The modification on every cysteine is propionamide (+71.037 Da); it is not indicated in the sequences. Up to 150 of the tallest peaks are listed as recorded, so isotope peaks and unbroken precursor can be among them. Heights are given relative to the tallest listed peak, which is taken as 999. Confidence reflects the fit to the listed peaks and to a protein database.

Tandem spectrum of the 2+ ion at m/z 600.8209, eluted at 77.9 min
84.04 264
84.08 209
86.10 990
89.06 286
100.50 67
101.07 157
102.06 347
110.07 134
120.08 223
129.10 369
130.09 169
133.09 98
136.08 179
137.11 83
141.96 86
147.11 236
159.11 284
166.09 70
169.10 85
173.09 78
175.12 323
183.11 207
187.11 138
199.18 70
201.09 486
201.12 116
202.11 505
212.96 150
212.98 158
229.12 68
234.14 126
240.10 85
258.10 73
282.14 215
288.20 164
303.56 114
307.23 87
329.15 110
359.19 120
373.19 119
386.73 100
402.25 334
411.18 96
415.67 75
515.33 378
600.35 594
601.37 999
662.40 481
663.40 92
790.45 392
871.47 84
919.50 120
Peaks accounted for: 175.12 y1 +R | 288.20 y2 +I | 402.25 y3 +N | 515.33 y4 +L | 662.40 y5 +F | 790.45 y6 +Q | 919.50 y7 +E | 282.14 b3 +[Gln->pyro-Glu]-QVA | 411.18 b4 +E | 84.04 a1 | 183.11 a2 | 173.09 int. AE-CO | 201.09 int. AE | 329.15 int. AEQ | 86.10 imm. L/I | 101.07 imm. Q | 102.06 imm. E | 120.08 imm. F | 663.40 y5+i
Call: [Gln->pyro-Glu]-QVAEQFLNIR
Est. probability: 99%
Also possible: none found
Modifications: cyclisation to pyroglutamate on the N-terminus | Formula: C54H85N15O16 | Precursor mass error: -2.2 ppm | Share of listed intensity explained: 47% | Bond coverage: 7 of 9 | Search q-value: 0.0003 | Observed mass: 1199.627 Da | Order not shown by the fragments: Q1-A3

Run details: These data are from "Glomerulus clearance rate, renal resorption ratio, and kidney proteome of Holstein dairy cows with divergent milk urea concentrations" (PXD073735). Sample: Bos taurus. Experimental condition: strain: German Holstein; material: kidney cortex and medulla; medium: total mixed ration, 15% crude protein. The protein sample was treated with trypsin for digestion. The instrument in this experiment was Q Exactive HF.